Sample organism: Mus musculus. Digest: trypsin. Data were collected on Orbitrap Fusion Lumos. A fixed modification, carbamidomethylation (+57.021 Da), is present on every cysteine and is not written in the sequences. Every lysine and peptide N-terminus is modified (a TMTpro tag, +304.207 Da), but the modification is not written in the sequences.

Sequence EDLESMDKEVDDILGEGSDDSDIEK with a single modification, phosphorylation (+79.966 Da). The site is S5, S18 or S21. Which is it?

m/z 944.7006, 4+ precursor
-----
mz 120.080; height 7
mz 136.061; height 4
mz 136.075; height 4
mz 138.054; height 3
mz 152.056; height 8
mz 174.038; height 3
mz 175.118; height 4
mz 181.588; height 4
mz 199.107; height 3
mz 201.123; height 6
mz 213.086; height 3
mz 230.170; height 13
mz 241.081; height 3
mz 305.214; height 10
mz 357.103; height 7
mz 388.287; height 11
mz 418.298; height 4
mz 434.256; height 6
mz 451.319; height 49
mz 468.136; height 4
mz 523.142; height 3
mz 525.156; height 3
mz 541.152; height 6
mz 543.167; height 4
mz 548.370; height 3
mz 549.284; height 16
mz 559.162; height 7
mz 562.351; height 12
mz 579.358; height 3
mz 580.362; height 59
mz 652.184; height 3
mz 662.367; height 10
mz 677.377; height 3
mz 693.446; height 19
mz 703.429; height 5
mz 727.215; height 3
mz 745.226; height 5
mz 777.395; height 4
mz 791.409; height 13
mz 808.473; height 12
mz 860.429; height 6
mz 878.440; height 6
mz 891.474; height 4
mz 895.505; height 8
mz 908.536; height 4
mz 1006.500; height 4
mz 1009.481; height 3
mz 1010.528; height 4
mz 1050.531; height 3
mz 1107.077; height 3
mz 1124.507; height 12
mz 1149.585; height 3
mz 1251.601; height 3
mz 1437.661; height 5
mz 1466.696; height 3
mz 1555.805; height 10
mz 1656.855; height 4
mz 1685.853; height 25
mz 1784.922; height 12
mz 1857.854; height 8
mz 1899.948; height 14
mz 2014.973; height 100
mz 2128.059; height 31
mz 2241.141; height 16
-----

Site = S18; peptide = EDLESMDKEVDDILGEGS(+79.97)DDSDIEK. Modification at S18 explains y5 at 895.505 and y6 at 1010.528; modification at S21 does not. Looking at b9 at 1685.853, b12 at 2014.973 and b13 at 2128.059, the match is with S18, not with S5.

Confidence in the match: 99%
Peaks accounted for:
305.214	intact tag
434.256	b1
451.319	y1
549.284	b2
562.351	y2-H2O
580.362	y2
662.367	b3
677.377	internal DKE
693.446	y3
791.409	b4
808.473	y4
860.429	b5-H2O
878.440	b5
895.505	y5
1009.481	b6
1010.528	y6
1124.507	b7
1149.585	b15^2+
1251.601	y9-H3PO4
1437.661	y11-H3PO4
1685.853	b9
1784.922	b10
1899.948	b11
2014.973	b12
2128.059	b13
2241.141	b14